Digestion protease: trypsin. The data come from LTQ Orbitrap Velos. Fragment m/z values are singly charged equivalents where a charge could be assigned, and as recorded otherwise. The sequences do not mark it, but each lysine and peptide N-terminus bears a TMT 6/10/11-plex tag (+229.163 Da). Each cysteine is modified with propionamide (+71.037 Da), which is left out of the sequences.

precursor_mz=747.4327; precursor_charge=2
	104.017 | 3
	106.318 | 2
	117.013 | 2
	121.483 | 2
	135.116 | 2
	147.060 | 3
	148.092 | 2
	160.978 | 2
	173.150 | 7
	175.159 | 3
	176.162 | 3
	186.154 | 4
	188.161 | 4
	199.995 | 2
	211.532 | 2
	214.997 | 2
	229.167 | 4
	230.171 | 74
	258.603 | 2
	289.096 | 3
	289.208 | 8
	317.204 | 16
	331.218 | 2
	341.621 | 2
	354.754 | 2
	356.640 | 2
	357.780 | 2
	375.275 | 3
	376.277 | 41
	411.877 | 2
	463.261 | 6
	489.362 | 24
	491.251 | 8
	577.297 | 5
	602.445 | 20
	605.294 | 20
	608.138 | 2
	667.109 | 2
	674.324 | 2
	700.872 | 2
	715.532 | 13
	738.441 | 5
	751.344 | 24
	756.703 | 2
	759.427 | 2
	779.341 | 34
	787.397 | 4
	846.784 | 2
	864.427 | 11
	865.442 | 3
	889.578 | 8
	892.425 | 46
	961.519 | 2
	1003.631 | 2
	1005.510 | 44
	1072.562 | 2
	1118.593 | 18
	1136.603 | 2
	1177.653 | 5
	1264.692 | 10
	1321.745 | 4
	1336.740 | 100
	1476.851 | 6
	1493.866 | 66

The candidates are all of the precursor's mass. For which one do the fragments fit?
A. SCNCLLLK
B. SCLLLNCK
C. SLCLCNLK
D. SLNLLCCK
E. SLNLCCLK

Final answer: A, SCNCLLLK. b and y ions matched to peaks: 13 for A, 6 for B, 6 for C, 4 for D and 6 for E.

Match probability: 99%
Assigned peaks:
ion	m/z
tag ion	230.171
parent	1493.866
b5	892.425
b6	1005.510
y1	376.277
b4	779.341
y2	489.362
a4	751.344
b3	605.294
y3	602.445
b7	1118.593
b1	317.204
y4	715.532
a5	864.427
b2	491.251
a1	289.208
y5	889.578
a3	577.297
CN internal	289.096
y6	1003.631